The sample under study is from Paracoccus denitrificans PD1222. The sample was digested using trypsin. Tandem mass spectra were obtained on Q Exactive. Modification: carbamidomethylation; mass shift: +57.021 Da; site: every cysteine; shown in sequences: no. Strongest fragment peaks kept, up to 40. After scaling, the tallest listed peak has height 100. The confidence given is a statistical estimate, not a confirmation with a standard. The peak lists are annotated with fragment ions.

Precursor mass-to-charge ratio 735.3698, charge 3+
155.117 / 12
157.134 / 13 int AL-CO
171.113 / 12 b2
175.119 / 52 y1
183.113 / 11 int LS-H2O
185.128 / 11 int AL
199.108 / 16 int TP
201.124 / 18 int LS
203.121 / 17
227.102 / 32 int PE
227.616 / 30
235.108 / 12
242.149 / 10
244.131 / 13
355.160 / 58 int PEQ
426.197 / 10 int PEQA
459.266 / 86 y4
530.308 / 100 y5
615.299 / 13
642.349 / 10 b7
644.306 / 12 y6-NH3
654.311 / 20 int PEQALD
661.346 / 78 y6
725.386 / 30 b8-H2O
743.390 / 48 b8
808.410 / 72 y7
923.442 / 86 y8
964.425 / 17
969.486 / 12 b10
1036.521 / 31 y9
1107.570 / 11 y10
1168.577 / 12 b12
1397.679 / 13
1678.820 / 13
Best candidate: LGLSGDVTPEQALDFMAGQVR
ID confidence: high, 99%
Next best: none found
Molecular formula: C95H154N26O32S
Error: -3.1 ppm
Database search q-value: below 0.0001
Residues the ladder does not order: L1-G2, L3-V7, P9-E10, G18-V20